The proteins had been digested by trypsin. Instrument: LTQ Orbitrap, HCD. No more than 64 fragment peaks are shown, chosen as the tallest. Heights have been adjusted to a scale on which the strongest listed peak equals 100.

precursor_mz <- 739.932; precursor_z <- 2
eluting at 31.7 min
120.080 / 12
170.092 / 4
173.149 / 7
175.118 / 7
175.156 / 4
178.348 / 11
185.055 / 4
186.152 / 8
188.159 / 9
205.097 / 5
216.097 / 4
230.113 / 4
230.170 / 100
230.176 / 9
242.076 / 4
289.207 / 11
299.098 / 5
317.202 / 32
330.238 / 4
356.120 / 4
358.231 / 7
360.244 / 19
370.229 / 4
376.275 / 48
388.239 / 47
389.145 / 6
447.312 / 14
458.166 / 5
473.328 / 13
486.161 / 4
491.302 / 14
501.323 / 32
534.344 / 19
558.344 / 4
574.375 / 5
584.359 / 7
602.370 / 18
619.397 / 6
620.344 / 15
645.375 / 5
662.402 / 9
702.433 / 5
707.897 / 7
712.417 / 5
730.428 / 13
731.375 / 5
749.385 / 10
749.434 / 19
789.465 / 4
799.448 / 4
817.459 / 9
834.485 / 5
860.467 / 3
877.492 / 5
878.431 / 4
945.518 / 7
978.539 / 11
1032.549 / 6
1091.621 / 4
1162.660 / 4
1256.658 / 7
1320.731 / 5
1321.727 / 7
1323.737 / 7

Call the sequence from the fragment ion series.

Precursor: m/z 739.932; charge: 2+; neutral mass: 1477.849 Da.

y ions, from the C-terminus, starting at water plus a proton (19.018):
y1 376.275: +357.257 = K(+229.16)
y2 447.312: +71.037 = A
y3 534.344: +87.032 = S
y4 662.402: +128.058 = Q
y5 749.434: +87.032 = S
y6 877.492: +128.058 = Q
y7 978.539: +101.047 = T
y8 1091.621: +113.082 = L/I
y9 1162.660: +71.039 = A
From: last y ion; to: whole peptide (MH+); difference: 316.20 = S with the terminal +229.16

b ions, from the N-terminus, starting at a proton (1.007):
b1 317.202: +316.195 = S with the terminal +229.16
b2 388.239: +71.037 = A
b3 501.323: +113.084 = L/I
b4 602.370: +101.047 = T
b5 730.428: +128.058 = Q
b6 817.459: +87.031 = S
b7 945.518: +128.059 = Q
b8 1032.549: +87.031 = S
From the end of the b ladder to the whole peptide (MH+, less water): 428.30 = perhaps A + K(+229.16) (order unknown)

The matching peptide is [TMT6plex]-SALTQSQSAK[TMT6plex]; 1477.851 Da is its calculated mass. The masses do not tell L from I, so that choice is not read from the ladders.

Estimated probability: 99%
Peak assignments:
216.097 → int(QS)
230.113 → int(TQ)
230.170 → intact tag
289.207 → a1
317.202 → b1
360.244 → a2
370.229 → b2-H2O
376.275 → y1
388.239 → b2
447.312 → y2
473.328 → a3
501.323 → b3
534.344 → y3
574.375 → a4
584.359 → b4-H2O
602.370 → b4
645.375 → y4-NH3
662.402 → y4
702.433 → a5
712.417 → b5-H2O
730.428 → b5
749.434 → y5
789.465 → a6
799.448 → b6-H2O
817.459 → b6
860.467 → y6-NH3
877.492 → y6
945.518 → b7
978.539 → y7
1032.549 → b8
1091.621 → y8
1162.660 → y9